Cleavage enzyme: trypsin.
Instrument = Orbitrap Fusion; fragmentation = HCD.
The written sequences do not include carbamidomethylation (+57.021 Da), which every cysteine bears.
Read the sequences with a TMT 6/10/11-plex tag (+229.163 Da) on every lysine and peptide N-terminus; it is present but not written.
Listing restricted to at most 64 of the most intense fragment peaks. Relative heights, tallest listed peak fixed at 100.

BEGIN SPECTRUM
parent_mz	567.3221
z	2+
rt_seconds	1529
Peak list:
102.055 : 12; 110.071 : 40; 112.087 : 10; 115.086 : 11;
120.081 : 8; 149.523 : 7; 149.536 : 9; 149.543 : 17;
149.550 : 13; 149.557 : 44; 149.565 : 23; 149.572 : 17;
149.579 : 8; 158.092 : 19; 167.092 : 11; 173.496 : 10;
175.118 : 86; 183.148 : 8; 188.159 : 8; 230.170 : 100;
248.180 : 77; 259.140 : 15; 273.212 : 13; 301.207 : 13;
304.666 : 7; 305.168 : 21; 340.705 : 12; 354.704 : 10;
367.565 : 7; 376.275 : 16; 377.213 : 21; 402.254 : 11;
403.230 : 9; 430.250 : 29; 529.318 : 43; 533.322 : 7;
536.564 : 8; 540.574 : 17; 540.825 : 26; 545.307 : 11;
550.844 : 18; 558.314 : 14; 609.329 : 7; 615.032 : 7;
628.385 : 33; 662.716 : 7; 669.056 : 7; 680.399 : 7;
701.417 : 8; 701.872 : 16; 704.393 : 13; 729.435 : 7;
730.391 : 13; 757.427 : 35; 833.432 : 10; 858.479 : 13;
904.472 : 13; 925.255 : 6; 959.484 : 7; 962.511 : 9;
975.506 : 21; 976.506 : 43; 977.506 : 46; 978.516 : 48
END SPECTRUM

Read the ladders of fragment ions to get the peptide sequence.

With m/z 567.3221 and charge 2+, the precursor has a neutral mass of 1132.630 Da.

Reading the y ions from the C-terminus, with water plus a proton (19.018) as the start:
y1 175.118: +156.100 = R
y3 377.213: +202.095 = maybe A + M, or T + T; order not shown
y(n) 704.393: +327.180 = a gap (residues unknown)
y(n) 833.432: +129.039 = E
Beyond the last y ion, up to the whole peptide (MH+): 300.20 = A with the terminal +229.16

Beginning at a proton (1.007), read the b ions from the N-terminus:
b1 301.207: +300.200 = A with the terminal +229.16
b2 430.250: +129.043 = E
b3 529.318: +99.068 = V
b4 628.385: +99.067 = V
b5 757.427: +129.042 = E
b6 858.479: +101.052 = T
Final b -> MH+ less water: 257.15 = maybe R + T; order not shown

From b 858.479, y 175.118 and the neutral mass: 101.05 = T

The sequence assigned to this spectrum is AEVVETTR, and its computed mass is 1132.629 Da.

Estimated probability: 0.99
Ions assigned: {"imm. E": 102.055, "imm. R-NH3": 112.087, "y1-NH3": 158.092, "y1": 175.118, "tag ion": 230.170, "y2-NH3": 259.140, "a1": 273.212, "b1": 301.207, "y3": 377.213, "a2": 402.254, "b2": 430.250, "b3": 529.318, "precursor-H2O^2+": 558.314, "b4": 628.385, "y6": 704.393, "a5": 729.435, "b5": 757.427, "y7": 833.432, "b6": 858.479}